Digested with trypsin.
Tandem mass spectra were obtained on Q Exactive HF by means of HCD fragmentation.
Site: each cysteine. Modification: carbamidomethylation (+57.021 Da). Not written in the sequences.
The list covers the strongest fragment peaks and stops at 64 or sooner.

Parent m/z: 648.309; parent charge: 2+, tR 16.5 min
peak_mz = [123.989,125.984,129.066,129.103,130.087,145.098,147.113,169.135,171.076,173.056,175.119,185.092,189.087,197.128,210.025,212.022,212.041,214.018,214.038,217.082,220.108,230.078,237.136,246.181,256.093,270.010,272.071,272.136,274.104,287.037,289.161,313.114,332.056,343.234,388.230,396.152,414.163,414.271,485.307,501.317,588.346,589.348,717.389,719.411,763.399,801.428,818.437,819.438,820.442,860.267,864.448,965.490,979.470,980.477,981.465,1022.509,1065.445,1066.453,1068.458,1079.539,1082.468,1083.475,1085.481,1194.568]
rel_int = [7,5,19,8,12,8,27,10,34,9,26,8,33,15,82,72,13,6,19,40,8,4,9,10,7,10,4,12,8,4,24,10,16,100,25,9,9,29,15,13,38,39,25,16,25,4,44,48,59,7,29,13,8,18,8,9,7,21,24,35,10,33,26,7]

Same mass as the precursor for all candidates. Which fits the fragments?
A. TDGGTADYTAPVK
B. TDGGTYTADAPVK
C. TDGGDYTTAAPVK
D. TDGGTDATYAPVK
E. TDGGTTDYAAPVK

Option E: TDGGTTDYAAPVK. b and y ions that find a matching peak: 11 for A, 11 for B, 11 for C, 11 for D and 13 for E.

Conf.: secure, 99%
Matched peaks:
m/z 343.234: y3
m/z 217.082: b2
m/z 1079.539: y11
m/z 189.087: a2
m/z 414.271: y4
m/z 864.448: y8
m/z 147.113: y1
m/z 763.399: y7
m/z 485.307: y5
m/z 965.490: y9
m/z 130.087: y1-NH3
m/z 246.181: y2
m/z 313.114: b4-H2O
m/z 414.163: b5-H2O
m/z 1022.509: y10
m/z 274.104: b3
m/z 129.103: y1-H2O
m/z 256.093: b3-H2O
m/z 1194.568: y12
m/z 230.078: int DGG